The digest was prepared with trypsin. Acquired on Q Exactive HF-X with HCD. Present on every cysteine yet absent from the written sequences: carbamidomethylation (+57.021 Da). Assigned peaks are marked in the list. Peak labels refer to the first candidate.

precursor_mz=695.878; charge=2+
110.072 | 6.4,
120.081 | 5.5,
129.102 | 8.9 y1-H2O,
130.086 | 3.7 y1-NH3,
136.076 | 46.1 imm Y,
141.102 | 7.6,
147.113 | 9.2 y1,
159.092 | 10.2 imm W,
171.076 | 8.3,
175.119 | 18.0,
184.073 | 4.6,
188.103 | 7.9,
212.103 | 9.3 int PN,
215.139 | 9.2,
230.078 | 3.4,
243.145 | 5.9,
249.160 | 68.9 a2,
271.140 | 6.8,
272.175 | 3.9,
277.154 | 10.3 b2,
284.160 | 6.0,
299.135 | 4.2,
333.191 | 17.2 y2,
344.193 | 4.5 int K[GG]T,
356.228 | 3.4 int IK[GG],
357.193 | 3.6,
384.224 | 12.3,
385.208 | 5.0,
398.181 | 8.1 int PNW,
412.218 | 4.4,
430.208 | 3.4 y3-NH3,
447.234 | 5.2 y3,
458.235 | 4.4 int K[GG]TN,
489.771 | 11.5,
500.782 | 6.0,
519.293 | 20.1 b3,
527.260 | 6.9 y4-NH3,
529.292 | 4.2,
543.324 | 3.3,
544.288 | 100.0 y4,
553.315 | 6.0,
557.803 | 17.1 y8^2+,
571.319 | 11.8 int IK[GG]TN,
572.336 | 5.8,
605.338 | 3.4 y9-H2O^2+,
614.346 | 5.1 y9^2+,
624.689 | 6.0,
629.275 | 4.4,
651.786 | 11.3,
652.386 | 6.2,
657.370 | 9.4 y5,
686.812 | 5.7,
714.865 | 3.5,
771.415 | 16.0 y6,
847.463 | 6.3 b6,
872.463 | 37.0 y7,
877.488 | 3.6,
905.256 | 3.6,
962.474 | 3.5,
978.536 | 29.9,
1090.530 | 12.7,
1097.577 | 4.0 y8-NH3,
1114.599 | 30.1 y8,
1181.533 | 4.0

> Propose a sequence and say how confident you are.
YIK[GG]TNIPNWK (prob. 99%)

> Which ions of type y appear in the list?
y1, y2, y3, y4, y5, y6, y7, y8 and y9.

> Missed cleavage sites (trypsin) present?
No missed sites.